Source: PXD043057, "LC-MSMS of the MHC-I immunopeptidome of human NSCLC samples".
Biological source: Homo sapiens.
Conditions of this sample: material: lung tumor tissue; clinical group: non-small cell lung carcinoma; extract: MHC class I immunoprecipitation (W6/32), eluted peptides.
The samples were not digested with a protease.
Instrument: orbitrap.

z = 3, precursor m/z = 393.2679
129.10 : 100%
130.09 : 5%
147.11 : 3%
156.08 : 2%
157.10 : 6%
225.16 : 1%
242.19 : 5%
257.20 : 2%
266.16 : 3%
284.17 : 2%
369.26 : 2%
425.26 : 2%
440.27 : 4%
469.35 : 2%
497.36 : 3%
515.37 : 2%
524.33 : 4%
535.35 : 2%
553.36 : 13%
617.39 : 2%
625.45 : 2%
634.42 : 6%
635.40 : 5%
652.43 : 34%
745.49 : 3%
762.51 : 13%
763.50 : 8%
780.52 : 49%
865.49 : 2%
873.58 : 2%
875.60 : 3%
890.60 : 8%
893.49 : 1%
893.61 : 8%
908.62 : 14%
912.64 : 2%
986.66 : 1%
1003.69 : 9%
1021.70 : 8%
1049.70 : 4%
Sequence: GVLKKVIRHK
Conf.: near certain, 99%
Other candidates: none
PTMs: none
Molecular formula: C54H100N18O11
Monoisotopic mass: 1176.7819 Da
Backbone bonds with an ion: 8 of 9
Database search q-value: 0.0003
From protein: Tenascin (TNC, P24821)
Species: Homo sapiens
Neutral mass: 1176.782 Da
Residues the ladder does not order: G1-V2
Assigned peaks: a2 129.10; y1-NH3 130.09; y1 147.11; b2 157.10; a3 242.19; int. KK 257.20; y2-H2O 266.16; y2 284.17; int. VIR 369.26; y3 440.27; int. VLKK 469.35; int. KVIR 497.36; y4-H2O 535.35; y4 553.36; y5-NH3 635.40; y5 652.43; y6 780.52; y7 908.62; y8 1021.70